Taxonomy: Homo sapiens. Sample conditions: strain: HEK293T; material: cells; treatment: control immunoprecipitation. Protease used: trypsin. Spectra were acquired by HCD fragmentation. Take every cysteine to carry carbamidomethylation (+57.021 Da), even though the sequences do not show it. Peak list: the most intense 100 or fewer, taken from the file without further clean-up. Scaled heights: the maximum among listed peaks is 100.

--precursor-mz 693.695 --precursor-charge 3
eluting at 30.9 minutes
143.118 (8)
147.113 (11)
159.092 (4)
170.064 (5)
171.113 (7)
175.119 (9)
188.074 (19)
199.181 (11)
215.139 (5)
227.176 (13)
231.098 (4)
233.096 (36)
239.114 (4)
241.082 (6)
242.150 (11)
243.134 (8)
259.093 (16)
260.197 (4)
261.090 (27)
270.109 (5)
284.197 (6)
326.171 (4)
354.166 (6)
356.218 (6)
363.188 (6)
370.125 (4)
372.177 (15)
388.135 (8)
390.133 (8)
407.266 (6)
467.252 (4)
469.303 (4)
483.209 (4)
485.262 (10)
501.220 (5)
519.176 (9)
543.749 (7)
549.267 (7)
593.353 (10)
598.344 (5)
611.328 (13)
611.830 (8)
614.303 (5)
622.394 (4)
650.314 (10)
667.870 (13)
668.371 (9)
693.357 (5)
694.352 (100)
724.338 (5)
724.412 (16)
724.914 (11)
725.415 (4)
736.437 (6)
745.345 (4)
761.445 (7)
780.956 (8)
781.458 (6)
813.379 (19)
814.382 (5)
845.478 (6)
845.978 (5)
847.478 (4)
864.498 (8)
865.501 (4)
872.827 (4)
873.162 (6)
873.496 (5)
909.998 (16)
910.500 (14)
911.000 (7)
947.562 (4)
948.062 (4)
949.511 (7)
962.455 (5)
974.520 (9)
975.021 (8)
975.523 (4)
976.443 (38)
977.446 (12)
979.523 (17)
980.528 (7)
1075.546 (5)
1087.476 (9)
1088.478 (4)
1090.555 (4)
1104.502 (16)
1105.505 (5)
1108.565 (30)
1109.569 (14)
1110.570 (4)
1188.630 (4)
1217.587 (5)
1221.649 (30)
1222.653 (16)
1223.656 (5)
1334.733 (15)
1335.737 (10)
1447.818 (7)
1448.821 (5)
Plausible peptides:
1) MEEEILLLEDQNSKFIK - 0.99
Backbone bonds with an ion: 15 of 16
Protein: Myosin-10 (MYH10, P35580)
Organism: Homo sapiens
Peaks accounted for: 147.113 -> y1, 199.181 -> internal-IL-CO, 215.139 -> internal-EI-CO, 227.176 -> internal-IL, 231.098 -> internal-EE-CO, 233.096 -> a2, 241.082 -> internal-EE-H2O, 243.134 -> internal-EI, 259.093 -> internal-EE, 260.197 -> y2, 261.090 -> b2, 354.166 -> internal-EEI-H2O, 356.218 -> internal-EIL, 370.125 -> internal-EEE-H2O, 372.177 -> internal-EEI, 388.135 -> internal-EEE, 390.133 -> b3, 407.266 -> y3, 469.303 -> internal-EILL, 485.262 -> internal-EEIL, 501.220 -> internal-EEEI, 519.176 -> b4, 611.328 -> y10++, 611.830 -> y10++ 13C, 622.394 -> y5, 667.870 -> y11++, 668.371 -> y11++ 13C, 724.412 -> y12++, 724.914 -> y12++ 13C, 725.415 -> y12++ 13C2, 736.437 -> y6, 745.345 -> b6, 780.956 -> y13++, 781.458 -> y13++ 13C, 845.478 -> y14++, 845.978 -> y14++ 13C, 864.498 -> y7, 865.501 -> y7 13C, 909.998 -> y15++, 910.500 -> y15++ 13C, 911.000 -> y15++ 13C2, 974.520 -> y16++, 975.021 -> y16++ 13C, 975.523 -> y16++ 13C2, 979.523 -> y8, 980.528 -> y8 13C, 1090.555 -> y9-H2O, 1108.565 -> y9, 1109.569 -> y9 13C, 1110.570 -> y9 13C2, 1221.649 -> y10, 1222.653 -> y10 13C, 1223.656 -> y10 13C2, 1334.733 -> y11, 1335.737 -> y11 13C, 1447.818 -> y12, 1448.821 -> y12 13C